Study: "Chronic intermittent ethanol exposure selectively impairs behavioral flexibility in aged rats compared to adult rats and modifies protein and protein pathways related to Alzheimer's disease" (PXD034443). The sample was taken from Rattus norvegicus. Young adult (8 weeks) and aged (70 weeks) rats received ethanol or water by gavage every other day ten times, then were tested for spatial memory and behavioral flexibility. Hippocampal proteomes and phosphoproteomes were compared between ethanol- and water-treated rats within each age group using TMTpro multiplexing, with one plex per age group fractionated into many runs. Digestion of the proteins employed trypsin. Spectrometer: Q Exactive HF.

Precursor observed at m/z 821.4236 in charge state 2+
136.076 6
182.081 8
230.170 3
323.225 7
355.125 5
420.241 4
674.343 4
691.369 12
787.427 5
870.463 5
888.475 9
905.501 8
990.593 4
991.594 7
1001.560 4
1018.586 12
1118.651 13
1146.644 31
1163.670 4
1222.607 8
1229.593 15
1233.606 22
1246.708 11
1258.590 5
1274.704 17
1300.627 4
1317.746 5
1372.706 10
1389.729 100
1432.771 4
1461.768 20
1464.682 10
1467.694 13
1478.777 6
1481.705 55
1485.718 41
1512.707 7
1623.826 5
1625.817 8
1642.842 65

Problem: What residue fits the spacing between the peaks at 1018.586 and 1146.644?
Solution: Observed 128.058, residue mass 128.059, matched to glutamine (Q).

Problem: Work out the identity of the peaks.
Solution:
136.076 imm(Y)
182.081 y(1)+
420.241 b(1)+
674.343 b(3)-NH3+
691.369 b(3)+
787.427 b(4)-NH3+
888.475 b(5)-NH3+
905.501 b(5)+
990.593 a(6)+
1001.560 b(6)-NH3+
1018.586 b(6)+
1118.651 a(7)+
1146.644 b(7)+
1222.607 y(10)+
1246.708 a(8)+
1274.704 b(8)+
1372.706 b(9)-NH3+
1389.729 b(9)+

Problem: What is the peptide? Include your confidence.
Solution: {"[TMTpro]-DRDITLQQDAY": "99%"}